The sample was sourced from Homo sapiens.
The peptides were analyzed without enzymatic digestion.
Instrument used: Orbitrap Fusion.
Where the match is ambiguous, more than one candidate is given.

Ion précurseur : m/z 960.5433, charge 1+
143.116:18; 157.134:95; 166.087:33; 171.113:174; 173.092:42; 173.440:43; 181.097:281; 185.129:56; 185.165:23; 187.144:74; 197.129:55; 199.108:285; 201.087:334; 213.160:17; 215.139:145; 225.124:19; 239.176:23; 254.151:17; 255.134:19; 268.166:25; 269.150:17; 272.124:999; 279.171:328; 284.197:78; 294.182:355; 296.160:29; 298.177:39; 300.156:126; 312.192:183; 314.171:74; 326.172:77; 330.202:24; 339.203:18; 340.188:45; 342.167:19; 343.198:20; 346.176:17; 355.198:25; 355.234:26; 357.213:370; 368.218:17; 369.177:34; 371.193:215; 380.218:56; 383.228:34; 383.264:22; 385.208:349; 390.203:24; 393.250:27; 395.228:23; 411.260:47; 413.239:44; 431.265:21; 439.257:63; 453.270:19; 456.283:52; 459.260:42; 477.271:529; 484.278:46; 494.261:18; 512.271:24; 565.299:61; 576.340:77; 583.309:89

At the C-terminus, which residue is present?
Phenylalanine, i.e. F.

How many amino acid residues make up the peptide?
The peptide has 9 residues.

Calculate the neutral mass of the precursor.
The neutral mass is 959.536 Da, from (m/z − 1.00728) × 1.

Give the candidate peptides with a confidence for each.
AEAIVPTLF (99%)

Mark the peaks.
157.134 = AI-28 internal, 166.087 = y1, 171.113 = PT-28 internal, 173.092 = a2, 181.097 = PT-18 internal, 185.129 = AI internal, 185.165 = IV-28 internal, 187.144 = TL-28 internal, 197.129 = VP internal, 199.108 = PT internal, 201.087 = b2, 213.160 = IV internal, 215.139 = TL internal, 272.124 = b3, 279.171 = y2, 284.197 = AIV internal, 294.182 = PTL-18 internal, 296.160 = EAI-18 internal, 298.177 = VPT internal, 312.192 = PTL internal, 314.171 = EAI internal, 357.213 = a4, 380.218 = y3, 385.208 = b4, 411.260 = IVPT internal, 413.239 = EAIV internal, 456.283 = a5, 459.260 = y4-18, 477.271 = y4, 484.278 = b5, 576.340 = y5

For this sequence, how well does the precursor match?
The m/z calculates to 960.5401, so the error is +3.4 ppm.

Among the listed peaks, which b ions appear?
b2, b3, b4 and b5.

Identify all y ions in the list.
y1, y2, y3, y4 and y5.

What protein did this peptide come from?
CLIP-associating protein 2 (CLASP2, O75122), residues 175 to 183.